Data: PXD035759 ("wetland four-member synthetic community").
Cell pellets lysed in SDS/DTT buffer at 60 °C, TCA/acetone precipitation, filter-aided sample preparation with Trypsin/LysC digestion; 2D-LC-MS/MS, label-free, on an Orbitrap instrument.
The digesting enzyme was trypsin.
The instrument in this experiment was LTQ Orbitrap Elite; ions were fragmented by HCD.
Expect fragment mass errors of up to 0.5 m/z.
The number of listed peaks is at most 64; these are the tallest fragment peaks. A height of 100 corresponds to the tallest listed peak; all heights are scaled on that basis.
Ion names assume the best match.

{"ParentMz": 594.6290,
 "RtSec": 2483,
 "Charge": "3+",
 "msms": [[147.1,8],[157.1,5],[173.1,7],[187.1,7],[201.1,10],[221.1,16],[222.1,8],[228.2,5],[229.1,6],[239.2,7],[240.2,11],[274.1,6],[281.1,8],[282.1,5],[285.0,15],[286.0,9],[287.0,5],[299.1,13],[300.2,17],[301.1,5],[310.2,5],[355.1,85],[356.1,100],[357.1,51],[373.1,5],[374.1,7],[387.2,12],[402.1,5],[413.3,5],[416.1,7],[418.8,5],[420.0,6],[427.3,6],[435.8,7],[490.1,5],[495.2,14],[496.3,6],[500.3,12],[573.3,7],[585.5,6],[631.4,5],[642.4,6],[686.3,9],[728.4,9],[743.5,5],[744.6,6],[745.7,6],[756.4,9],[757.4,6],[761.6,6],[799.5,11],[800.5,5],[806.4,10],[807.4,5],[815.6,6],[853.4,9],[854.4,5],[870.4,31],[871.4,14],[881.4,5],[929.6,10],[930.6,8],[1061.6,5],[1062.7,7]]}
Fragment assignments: 147.1: y1 +K, 310.2: y2 +Y, 495.2: y5 +GGA, 642.4: y6 +M(ox), 756.4: y7 +N, 870.4: y8 +N, 435.8: y8^2, 201.1: b2 +LS, 387.2: b4 +GE, 500.3: b5 +I, 728.4: b7 +LD, 799.5: b8 +A, 853.4: y8-NH3, 240.2: b3-H2O, 173.1: a2, 757.4: y7 isotope, 800.5: b8 isotope, 854.4: y8-NH3 isotope, 871.4: y8 isotope
Ranking:
#1 LSGEILDAINNM(ox)GGAYK: confident
Mods: oxidation on M12 | Chemical formula: C76H124N20O27S | Calculated mass: 1780.8666 Da | Cleavages seen: 11 of 16 | Source protein: Small ribosomal subunit protein uS7 (rpsG, B8I5N6) | Position in protein: 120-136 | Protein's organism: Ruminiclostridium cellulolyticum